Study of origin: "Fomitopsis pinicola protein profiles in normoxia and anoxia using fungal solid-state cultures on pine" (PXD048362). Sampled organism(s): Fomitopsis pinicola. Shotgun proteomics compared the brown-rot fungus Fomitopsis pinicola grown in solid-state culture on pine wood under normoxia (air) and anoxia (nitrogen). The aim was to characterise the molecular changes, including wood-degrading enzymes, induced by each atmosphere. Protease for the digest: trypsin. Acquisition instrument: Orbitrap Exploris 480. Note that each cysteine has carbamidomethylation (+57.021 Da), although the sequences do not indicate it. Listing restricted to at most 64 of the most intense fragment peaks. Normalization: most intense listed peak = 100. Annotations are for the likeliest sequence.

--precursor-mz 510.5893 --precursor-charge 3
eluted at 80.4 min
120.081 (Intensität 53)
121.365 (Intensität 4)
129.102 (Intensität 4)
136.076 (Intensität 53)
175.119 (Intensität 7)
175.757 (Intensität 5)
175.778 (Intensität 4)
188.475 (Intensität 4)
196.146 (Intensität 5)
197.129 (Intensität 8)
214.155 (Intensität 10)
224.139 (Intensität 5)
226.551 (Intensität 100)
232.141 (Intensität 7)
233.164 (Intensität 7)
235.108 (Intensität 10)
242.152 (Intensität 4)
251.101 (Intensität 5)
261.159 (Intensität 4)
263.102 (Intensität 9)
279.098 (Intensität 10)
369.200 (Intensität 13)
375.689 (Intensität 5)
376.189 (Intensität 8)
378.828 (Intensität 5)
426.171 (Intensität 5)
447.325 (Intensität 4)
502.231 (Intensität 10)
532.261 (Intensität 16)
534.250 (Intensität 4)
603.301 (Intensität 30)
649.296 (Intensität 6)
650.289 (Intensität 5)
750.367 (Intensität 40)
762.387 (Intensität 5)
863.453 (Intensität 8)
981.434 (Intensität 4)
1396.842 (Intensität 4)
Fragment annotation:
175.119 → y1 +R
232.141 → y2 +G
369.200 → y3 +H
532.261 → y4 +Y
603.301 → y5 +A
750.367 → y6 +F
375.689 → y6^2
863.453 → y7 +L
242.152 → b2 +QL
224.139 → b2-18
502.231 → b4-18
649.296 → b5-18
650.289 → b5-17
762.387 → b6-18
214.155 → a2
233.164 → int(FL-28)
235.108 → int(AY)
251.101 → int(YD-28)
261.159 → int(FL)
263.102 → int(DF)
279.098 → int(YD)
376.189 → int(DFL)
120.081 → imm F
136.076 → imm Y
Peptide candidates: {"QLYDFLFAYHGR": "95%", "QLYDFIFAYHGR": "5%"}
Modifications: none | Elemental formula: C74H100N18O18 | Calculated monoisotopic mass: 1528.7463 Da | Precursor error: -0.1 ppm | Matched intensity: 67% | Bonds covered: 8 of 11 | Stretches of unproven order: Q1-L2, Y3-F5